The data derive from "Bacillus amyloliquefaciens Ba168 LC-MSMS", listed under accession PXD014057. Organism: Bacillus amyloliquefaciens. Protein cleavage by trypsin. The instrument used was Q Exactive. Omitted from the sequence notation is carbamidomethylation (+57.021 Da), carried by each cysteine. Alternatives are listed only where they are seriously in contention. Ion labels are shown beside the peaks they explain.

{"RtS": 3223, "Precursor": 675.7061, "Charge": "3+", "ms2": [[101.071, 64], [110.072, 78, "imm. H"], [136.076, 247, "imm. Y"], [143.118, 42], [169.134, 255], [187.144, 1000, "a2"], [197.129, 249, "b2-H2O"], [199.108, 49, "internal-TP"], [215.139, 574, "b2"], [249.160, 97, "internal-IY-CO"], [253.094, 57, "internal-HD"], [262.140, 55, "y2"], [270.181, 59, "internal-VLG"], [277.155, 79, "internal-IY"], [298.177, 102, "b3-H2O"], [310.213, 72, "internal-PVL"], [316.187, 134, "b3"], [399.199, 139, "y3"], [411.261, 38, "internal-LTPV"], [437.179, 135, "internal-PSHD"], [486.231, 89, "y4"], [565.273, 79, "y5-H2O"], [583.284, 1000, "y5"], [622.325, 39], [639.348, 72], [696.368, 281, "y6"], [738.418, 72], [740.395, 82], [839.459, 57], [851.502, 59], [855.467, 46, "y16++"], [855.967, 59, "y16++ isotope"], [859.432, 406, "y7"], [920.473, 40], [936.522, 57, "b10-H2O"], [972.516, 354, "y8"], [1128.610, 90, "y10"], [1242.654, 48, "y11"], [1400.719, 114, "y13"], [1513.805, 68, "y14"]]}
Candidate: TLTPVLGTNGVIYLPSHDK
Confidence in the match: 99%
PTMs: none | Precursor mass error: +1.1 ppm | Cleavages seen: 13 of 18